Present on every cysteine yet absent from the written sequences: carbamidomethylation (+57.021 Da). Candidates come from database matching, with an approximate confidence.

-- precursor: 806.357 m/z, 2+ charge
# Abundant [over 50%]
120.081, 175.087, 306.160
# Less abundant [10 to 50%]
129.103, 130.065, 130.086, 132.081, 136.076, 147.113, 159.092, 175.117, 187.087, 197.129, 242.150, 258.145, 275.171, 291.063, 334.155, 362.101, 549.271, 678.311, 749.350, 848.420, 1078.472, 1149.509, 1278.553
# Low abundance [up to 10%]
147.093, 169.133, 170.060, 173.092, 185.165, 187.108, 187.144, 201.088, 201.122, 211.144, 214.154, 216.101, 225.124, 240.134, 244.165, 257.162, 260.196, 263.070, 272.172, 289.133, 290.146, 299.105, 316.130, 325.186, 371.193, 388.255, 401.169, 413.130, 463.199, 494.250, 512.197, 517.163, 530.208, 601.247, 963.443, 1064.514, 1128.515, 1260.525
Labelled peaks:
147.113 y1
549.271 y4
678.311 y5
749.350 y6
848.420 y7
963.443 y8
1078.472 y9
1149.509 y10
1278.553 y11
334.155 b2
463.199 b3
129.103 y1-H2O
130.086 y1-NH3
258.145 y2-H2O
306.160 a2
173.092 internal EA-CO
201.088 internal EA
316.130 internal WE
401.169 internal ADDV
120.081 Imm-F
159.092 Imm-W
Putative peptide: FWEADDVAECLQ[+0.9840]K - 25%

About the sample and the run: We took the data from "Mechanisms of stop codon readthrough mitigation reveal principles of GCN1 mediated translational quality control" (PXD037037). Organisms in this study: Caenorhabditis elegans and Homo sapiens. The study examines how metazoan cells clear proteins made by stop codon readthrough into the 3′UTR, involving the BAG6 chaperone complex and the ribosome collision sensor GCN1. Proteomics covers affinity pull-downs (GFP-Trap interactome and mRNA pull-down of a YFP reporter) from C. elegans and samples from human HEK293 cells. Proteins were cut into peptides with trypsin. Instrument: Q Exactive HF; fragmentation: HCD.